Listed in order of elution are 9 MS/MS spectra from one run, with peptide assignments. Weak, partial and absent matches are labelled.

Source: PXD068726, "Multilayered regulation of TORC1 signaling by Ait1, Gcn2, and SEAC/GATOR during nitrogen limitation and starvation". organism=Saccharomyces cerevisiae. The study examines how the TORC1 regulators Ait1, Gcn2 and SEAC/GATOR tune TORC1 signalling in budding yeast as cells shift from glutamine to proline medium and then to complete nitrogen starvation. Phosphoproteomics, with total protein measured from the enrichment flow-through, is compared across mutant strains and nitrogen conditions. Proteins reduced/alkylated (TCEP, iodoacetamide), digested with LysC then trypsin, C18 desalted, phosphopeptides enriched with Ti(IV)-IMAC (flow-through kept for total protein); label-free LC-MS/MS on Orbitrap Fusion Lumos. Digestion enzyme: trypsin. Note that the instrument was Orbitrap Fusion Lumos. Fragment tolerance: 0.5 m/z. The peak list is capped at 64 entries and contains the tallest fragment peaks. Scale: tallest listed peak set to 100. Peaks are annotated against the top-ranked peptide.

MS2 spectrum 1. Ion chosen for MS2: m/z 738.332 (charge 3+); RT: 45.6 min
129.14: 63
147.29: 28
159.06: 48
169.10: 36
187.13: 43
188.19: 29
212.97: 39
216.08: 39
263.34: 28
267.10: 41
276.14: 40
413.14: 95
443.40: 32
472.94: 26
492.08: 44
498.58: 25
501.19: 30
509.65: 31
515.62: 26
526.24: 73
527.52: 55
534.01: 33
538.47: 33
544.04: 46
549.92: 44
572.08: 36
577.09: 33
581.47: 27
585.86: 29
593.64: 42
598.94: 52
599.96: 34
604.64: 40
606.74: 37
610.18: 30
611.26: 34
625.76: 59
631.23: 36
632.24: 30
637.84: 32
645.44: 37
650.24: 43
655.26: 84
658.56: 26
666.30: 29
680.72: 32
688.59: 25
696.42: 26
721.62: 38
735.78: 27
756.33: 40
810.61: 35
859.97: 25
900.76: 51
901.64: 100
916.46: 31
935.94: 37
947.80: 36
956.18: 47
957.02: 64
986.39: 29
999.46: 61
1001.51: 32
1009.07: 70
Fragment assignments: a2 159.06; b2 187.13; y2 276.14; y3 413.14; y4 526.24; y5 655.26; y6 756.33; b16^2+ 900.76; y8 999.46
Candidate sequences:
1. VSQTGEKSES[Phospho]TNETEIHEK, less likely
2. VSQTGEKS[Phospho]ESTNETEIHEK, less likely
3. VSQTGEKSEST[Phospho]NETEIHEK, less likely
4. VS[Phospho]QTGEKSESTNETEIHEK, less likely
Too few site-determining ions to place the modification firmly.

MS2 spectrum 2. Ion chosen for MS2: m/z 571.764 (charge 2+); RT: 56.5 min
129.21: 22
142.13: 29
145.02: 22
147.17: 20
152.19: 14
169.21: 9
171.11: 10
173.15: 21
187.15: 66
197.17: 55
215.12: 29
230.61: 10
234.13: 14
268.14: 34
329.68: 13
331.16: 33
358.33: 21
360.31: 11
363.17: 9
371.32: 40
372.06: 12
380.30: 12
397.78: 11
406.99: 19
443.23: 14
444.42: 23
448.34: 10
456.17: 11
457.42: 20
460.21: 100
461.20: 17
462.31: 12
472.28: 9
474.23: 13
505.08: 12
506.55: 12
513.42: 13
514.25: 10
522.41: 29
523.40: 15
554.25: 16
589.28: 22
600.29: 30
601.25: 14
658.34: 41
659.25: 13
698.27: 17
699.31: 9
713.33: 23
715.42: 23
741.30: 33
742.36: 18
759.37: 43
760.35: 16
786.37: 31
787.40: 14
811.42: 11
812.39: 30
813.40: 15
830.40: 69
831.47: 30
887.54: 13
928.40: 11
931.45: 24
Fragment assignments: a2 187.15; b2-H2O 197.17; b2 215.12; b3-H2O 268.14; y3 363.17; y4-NH3 443.23; b5-H3PO4 456.17; y4 460.21; y4 M+1 461.20; b5 554.25; y5 589.28; y6-H3PO4 658.34; y6-H3PO4 M+1 659.25; y7-H3PO4 759.37; y7-H3PO4 M+1 760.35; y8-H3PO4 830.40; y8-H3PO4 M+1 831.47; y8 928.40; y9-H3PO4 931.45
Candidate sequences:
1. LTATS[Phospho]EPTSR, highly likely
Species: Saccharomyces cerevisiae

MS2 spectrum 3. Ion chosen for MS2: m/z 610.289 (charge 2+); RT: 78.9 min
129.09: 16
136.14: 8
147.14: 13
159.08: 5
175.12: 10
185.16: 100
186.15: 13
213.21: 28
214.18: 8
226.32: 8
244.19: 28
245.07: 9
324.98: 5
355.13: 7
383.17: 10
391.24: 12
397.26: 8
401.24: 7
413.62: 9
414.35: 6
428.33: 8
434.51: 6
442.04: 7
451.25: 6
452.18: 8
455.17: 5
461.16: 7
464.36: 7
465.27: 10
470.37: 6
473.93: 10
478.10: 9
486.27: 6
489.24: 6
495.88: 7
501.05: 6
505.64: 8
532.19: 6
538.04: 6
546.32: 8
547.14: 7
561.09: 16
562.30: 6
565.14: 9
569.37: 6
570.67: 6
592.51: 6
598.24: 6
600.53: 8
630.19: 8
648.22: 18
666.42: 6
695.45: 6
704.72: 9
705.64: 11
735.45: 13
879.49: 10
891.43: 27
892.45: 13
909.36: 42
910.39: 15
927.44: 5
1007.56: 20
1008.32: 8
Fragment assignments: y1-H2O 129.09; y1 147.14; a2 185.16; b2 213.21; y2 244.19; y3 391.24; y6 666.42; y7-H3PO4 735.45; y9-H3PO4 909.36; y9-H3PO4 M+1 910.39; y9 1007.56
Candidate sequences:
1. LVSSS[Phospho]TSSFPK, about even
2. LVSS[Phospho]STSSFPK, less likely
3. LVSSST[Phospho]SSFPK, less likely
4. LVSSSTS[Phospho]SFPK, less likely
Too few site-determining ions to place the modification firmly.
Species: Saccharomyces cerevisiae

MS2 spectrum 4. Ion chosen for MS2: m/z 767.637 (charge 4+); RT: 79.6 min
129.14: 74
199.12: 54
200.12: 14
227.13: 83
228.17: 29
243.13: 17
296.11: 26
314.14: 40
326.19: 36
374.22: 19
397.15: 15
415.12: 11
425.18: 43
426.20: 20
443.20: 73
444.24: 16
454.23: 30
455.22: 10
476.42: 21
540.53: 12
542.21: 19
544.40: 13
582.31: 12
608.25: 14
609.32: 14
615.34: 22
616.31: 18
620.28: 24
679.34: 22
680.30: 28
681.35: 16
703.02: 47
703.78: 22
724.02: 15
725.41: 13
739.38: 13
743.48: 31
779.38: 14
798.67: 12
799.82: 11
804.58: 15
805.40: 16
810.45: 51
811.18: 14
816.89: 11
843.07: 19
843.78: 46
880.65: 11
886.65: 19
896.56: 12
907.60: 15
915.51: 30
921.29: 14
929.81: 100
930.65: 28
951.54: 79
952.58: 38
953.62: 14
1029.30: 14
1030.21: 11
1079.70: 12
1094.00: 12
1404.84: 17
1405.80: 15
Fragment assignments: y1-H2O 129.14; b2-H3PO4 227.13; y2-NH3 243.13; b3-H3PO4 314.14; y3 374.22; b4-H3PO4 443.20; b4-H3PO4 M+1 444.24; y8^2+ 476.42; y9^2+ 540.53; b5-H3PO4 542.21; y16^3+ 620.28; y12^2+ 703.02; y6 725.41; p-H3PO4^4+ 743.48; y21^3+ 810.45; y14^2+ 816.89; b16-H3PO4^2+ 896.56; y24^3+ 915.51; y16^2+ 929.81; y8 951.54; y8 M+1 952.58; y18^2+ 1029.30; y9 1079.70; y19^2+ 1094.00; y12 or b24^2+ 1404.84
Candidate sequences:
1. [Acetyl]-S[Phospho]DSEVNQEAKPEVKPEVKPETHINLK, about even
2. [Acetyl]-SDS[Phospho]EVNQEAKPEVKPEVKPETHINLK, about even
Too few site-determining ions to place the modification firmly.
Species: Saccharomyces cerevisiae

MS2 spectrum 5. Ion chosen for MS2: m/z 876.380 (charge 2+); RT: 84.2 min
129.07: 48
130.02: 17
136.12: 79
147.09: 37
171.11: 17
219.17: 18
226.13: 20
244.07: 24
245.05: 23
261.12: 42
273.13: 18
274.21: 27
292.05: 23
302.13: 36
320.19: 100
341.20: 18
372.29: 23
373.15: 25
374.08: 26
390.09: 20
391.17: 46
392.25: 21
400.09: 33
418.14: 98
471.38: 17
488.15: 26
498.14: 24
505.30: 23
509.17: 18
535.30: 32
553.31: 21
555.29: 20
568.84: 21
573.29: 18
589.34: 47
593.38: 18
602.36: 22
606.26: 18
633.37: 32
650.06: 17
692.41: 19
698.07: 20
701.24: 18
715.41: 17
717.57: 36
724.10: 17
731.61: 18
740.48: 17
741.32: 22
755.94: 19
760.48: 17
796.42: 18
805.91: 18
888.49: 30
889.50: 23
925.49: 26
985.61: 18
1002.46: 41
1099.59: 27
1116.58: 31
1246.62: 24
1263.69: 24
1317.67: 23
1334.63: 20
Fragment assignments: y1-H2O 129.07; imm. Y 136.12; y1 147.09; y2-NH3 244.07; y2 261.12; b3-H3PO4 320.19; a3 390.09; b4-H3PO4 391.17; b3-H2O 400.09; b3 418.14; y4 488.15; y5 589.34; y7 717.57; y9 888.49; y10 1002.46; y11 1116.58; y12-NH3 1246.62; y12 1263.69; y13-NH3 1317.67; y13 1334.63
Candidate sequences:
1. SS[Phospho]YAFNNGNGATNLNK, about even
2. S[Phospho]SYAFNNGNGATNLNK, less likely
Too few site-determining ions to place the modification firmly.
Species: Saccharomyces cerevisiae

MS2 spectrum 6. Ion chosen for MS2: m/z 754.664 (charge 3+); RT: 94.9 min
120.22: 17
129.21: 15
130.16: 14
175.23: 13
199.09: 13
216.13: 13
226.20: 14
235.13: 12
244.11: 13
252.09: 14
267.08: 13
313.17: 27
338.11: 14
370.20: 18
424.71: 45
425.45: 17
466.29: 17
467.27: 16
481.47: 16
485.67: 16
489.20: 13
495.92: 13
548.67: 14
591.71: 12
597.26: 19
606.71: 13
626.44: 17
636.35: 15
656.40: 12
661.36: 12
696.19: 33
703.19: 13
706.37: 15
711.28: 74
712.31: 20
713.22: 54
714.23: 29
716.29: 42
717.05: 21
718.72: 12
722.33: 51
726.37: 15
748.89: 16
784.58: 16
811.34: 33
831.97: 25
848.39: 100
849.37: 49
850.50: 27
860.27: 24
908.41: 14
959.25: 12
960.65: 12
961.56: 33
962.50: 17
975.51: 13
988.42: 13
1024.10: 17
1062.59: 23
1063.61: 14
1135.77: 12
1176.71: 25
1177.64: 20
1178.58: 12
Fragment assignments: imm. F 120.22; a1 129.21; y1 175.23; a2 216.13; b2-H2O 226.20; b2 244.11; b3-H3PO4 313.17; y2 338.11; b4-H3PO4 370.20; y6^2+ 424.71; y3 466.29; y7^2+ 481.47; y4 597.26; b6 696.19; y5 711.28; y5 M+1 712.31; b7-H3PO4 713.22; b7-H3PO4 M+1 714.23; p-H3PO4^3+ 722.33; y11^2+ 726.37; p-H2O^3+ 748.89; b7 811.34; y6 848.39; y6 M+1 849.37; b8-H3PO4 860.27; y7 961.56; y7 M+1 962.50; b9-H3PO4 988.42; y8 1062.59; y8 M+1 1063.61; y9 1176.71; y9 M+1 1177.64
Candidate sequences:
1. RSS[Phospho]GPMDFQNTIHNMQYR, more likely than not
2. RS[Phospho]SGPMDFQNTIHNMQYR, less likely
Too few site-determining ions to place the modification firmly.
Species: Saccharomyces cerevisiae

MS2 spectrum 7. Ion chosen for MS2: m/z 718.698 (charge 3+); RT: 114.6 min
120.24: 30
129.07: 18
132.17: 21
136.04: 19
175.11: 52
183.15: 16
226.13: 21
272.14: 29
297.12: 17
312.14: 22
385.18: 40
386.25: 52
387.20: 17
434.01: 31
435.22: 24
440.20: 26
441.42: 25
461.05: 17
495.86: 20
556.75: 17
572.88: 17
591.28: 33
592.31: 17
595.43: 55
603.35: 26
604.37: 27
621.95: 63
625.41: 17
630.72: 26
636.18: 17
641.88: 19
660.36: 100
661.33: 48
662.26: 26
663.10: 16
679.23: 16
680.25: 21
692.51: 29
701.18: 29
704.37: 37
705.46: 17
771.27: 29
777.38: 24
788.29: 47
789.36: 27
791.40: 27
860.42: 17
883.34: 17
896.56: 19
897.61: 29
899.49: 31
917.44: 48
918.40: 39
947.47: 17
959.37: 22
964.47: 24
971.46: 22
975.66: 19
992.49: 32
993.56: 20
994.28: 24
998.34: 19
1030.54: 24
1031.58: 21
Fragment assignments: a1 129.07; y1 175.11; b2-H2O 226.13; y3 385.18; b5 591.28; b5 M+1 592.31; y5 595.43; b6 704.37; b6 M+1 705.46; b14-H2O^2+ 771.27; b7 791.40; b8-H2O 860.42; y8 964.47; b9 992.49; b9 M+1 993.56
Candidate sequences:
1. RSSFLLSSNPTDSS[Phospho]PIPLR, highly likely
2. RSSFLLSSNPTDS[Phospho]SPIPLR, less likely
Too few site-determining ions to place the modification firmly.
Species: Saccharomyces cerevisiae

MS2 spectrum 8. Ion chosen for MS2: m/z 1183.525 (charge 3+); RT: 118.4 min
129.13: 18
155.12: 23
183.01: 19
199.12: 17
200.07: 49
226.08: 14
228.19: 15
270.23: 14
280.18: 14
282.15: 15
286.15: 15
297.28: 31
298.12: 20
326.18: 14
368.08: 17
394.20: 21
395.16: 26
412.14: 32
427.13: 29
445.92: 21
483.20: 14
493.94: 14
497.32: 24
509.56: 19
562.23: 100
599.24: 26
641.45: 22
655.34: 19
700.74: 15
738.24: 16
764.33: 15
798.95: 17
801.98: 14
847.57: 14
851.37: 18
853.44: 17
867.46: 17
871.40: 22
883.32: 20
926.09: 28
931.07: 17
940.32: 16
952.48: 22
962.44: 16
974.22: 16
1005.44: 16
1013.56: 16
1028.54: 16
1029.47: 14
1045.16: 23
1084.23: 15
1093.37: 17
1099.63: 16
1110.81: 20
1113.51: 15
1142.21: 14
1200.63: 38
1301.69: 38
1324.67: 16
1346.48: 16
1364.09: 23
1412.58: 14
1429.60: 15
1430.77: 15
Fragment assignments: a2 200.07; b2 228.19; y2-NH3 286.15; b3-H2O 297.28; b4-H2O 412.14; y5 562.23; b6-NH3 655.34; y7 764.33; y8 851.37; y16^2+ 931.07; y9 952.48; y10 1099.63; y20-H3PO4^2+ 1110.81; y11 1200.63; y12 1301.69; y23^2+ 1324.67; b13 1346.48; y13 1429.60; y13 M+1 1430.77
Candidate sequences:
1. NISDLEAGTDTNDIDNT[Phospho]IHQTTFTSSDGTTQR, about even
2. NISDLEAGTDT[Phospho]NDIDNTIHQTTFTSSDGTTQR, less likely
3. NISDLEAGT[Phospho]DTNDIDNTIHQTTFTSSDGTTQR, less likely
Too few site-determining ions to place the modification firmly.
Species: Saccharomyces cerevisiae

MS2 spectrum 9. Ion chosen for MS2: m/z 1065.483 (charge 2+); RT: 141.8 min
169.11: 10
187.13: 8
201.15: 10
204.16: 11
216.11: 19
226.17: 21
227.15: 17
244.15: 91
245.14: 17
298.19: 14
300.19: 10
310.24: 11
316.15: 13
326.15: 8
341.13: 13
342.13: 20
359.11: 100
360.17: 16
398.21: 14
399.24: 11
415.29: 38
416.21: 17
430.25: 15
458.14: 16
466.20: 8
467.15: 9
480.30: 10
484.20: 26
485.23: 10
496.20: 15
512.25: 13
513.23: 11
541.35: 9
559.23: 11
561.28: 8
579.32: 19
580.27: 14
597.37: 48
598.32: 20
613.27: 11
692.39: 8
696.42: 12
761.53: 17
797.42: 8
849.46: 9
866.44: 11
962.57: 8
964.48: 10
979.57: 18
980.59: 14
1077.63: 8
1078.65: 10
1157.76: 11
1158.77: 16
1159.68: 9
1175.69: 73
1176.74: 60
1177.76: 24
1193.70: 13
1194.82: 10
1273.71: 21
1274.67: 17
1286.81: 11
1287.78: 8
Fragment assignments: y2-NH3 187.13; y2 204.16; a2 216.11; b2-H2O 226.17; b2 244.15; y3-H2O 300.19; b3-H2O 341.13; b3-NH3 342.13; b3 359.11; b3 M+1 360.17; y4-NH3 398.21; y4 415.29; a4 430.25; b4 458.14; y5-H3PO4 484.20; y5-H3PO4 M+1 485.23; b5-H2O 541.35; b5 559.23; y6-H3PO4 597.37; y6-H3PO4 M+1 598.32; b6-NH3 613.27; y7-H3PO4 696.42; y8-H3PO4 797.42; y9-H3PO4 964.48; y10-H3PO4 1077.63; y10 1175.69; y10 M+1 1176.74; y12-H3PO4 1273.71
Candidate sequences:
1. NEDVTAEPVLS[Phospho]TVLS[Phospho]PNGK, highly likely
2. NEDVTAEPVLST[Phospho]VLS[Phospho]PNGK, less likely
Too few site-determining ions to place the modification firmly.
Species: Saccharomyces cerevisiae